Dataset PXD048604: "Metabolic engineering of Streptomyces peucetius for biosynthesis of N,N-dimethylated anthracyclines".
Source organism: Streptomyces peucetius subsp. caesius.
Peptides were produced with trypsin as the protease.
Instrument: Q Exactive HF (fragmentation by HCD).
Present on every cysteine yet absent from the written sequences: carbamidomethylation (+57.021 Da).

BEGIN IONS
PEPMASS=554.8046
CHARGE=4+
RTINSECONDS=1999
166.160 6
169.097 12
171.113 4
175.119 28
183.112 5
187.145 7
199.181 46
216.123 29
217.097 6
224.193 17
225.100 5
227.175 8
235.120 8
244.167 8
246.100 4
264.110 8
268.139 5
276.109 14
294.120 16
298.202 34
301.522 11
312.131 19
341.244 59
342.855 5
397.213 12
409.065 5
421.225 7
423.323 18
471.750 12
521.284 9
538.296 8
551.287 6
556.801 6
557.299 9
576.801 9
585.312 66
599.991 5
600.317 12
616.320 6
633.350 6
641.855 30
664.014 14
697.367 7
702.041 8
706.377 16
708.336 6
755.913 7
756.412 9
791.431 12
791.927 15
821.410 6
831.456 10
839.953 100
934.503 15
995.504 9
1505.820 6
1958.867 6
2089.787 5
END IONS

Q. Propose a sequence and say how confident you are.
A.
- LLSSHPAVEIGAVTAHSSAGRR [0.99]

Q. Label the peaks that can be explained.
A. PA internal (169.097), AV internal (171.113), y1 (175.119), a2 (199.181), SH internal (225.100), b2 (227.175), HP internal (235.120), SSH-H2O internal (294.120), SSH internal (312.131), y8 2+ (421.225), y9 2+ (471.750), y10 2+ (521.284), b5 (538.296), y11 2+ (556.801), y11 2+ M+1 (557.299), y12-NH3 2+ (576.801), y12 2+ (585.312), y6-NH3 (616.320), y6 (633.350), y13 2+ (641.855), y20 3+ (664.014), y14-H2O 2+ (697.367), y15 2+ (755.913), y15 2+ M+1 (756.412), y16 2+ (791.431), y16 2+ M+1 (791.927), y17 2+ (839.953), b9 (934.503), y20 2+ (995.504)

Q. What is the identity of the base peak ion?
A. The peak at m/z 839.953 is the ion y17 2+, which here means the last 17 residues (PAVEIGAVTAHSSAGRR), charge 2+.